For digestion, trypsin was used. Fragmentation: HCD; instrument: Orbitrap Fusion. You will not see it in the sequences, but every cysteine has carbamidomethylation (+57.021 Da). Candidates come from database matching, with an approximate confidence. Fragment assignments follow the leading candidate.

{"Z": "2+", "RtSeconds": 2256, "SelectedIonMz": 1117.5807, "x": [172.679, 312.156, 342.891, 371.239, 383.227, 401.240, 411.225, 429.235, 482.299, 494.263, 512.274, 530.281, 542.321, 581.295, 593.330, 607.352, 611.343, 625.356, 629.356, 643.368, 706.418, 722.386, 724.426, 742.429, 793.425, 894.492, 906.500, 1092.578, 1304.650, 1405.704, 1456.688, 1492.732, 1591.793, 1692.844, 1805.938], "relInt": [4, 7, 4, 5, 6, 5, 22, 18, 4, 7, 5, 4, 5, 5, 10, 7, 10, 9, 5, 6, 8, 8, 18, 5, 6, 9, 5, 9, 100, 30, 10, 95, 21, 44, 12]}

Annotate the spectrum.
mz,ion
371.239,y3 +PVR
722.386,y6 +TYS
793.425,y7 +A
906.500,y8 +I
1092.578,y10 +GE
1304.650,y12 +PD
1405.704,y13 +T
1492.732,y14 +S
1591.793,y15 +V
1692.844,y16 +T
1805.938,y17 +I
429.235,b4
542.321,b5 +I
643.368,b6 +T
742.429,b7 +V
312.156,b3-H2O
411.225,b4-H2O
625.356,b6-H2O
724.426,b7-H2O
401.240,a4

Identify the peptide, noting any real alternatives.
- EISVITVSTPDGEIATYSPVR	secure

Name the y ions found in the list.
y3, y6, y7, y8, y10, y12, y13, y14, y15, y16 and y17.

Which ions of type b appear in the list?
b4, b5, b6 and b7.

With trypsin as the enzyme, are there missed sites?
There are none.

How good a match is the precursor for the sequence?
Compared with the calculated m/z (1117.5812), the error amounts to -0.4 ppm.